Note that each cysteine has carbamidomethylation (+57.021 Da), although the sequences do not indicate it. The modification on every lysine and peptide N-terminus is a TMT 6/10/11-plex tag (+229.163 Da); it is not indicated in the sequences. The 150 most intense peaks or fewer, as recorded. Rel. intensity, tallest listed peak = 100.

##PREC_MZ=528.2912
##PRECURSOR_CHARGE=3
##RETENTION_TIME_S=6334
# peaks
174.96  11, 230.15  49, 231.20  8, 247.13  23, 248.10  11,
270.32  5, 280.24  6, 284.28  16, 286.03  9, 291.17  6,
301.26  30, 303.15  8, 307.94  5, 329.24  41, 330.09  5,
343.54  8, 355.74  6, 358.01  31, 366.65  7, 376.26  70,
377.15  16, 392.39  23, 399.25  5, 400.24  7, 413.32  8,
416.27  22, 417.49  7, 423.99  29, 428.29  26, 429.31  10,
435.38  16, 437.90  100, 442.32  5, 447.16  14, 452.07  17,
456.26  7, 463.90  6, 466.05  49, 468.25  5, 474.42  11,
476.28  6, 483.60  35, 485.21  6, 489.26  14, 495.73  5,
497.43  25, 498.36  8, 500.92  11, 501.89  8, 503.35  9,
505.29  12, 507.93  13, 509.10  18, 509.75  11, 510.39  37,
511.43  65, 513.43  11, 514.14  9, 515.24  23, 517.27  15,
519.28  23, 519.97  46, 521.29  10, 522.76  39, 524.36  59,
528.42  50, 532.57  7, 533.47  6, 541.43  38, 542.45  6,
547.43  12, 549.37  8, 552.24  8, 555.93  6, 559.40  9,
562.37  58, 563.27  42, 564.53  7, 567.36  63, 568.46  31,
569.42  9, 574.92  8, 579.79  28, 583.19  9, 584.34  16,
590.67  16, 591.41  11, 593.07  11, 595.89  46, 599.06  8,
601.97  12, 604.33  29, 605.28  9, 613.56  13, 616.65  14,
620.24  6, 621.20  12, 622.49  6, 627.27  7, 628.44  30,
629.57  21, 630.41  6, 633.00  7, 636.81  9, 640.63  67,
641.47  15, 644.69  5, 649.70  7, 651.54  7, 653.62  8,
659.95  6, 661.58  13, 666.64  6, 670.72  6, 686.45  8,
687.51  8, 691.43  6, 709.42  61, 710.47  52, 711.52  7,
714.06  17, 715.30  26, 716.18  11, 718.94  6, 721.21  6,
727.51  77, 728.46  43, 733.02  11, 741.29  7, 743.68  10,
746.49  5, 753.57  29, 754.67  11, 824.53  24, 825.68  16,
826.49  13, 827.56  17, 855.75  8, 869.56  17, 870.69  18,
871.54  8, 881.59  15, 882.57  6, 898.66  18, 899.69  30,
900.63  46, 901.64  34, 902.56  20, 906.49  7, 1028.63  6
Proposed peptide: VTHFCFWK
Match confidence: firm
PTMs: only the fixed ones
Formula: C71[13C]8H113N15[15N]2O15S
Calculated mass: 1581.8532 Da
Intensity explained: 23%
Measured neutral mass: 1581.852 Da
Order not fixed by the main ion series: T2-H3
Marked peaks: y1 376.26, y2 562.37, y3 709.42, y4²⁺ 435.38, b1 329.24, b3 567.36, b3²⁺ 284.28, b4²⁺ 358.01, b5²⁺ 437.90, b6²⁺ 511.43, b7²⁺ 604.33, y3-H2O 691.43, b3-H2O 549.37, a1 301.26, y1 13C 377.15, b3 13C 568.46

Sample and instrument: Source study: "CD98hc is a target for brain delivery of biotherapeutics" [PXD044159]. Source organism: Homo sapiens. The protein sample was treated with trypsin for digestion. For these measurements the instrument was Orbitrap Fusion and fragmentation was done by CID. Low-resolution MS/MS; allow 0.5 m/z on fragment masses.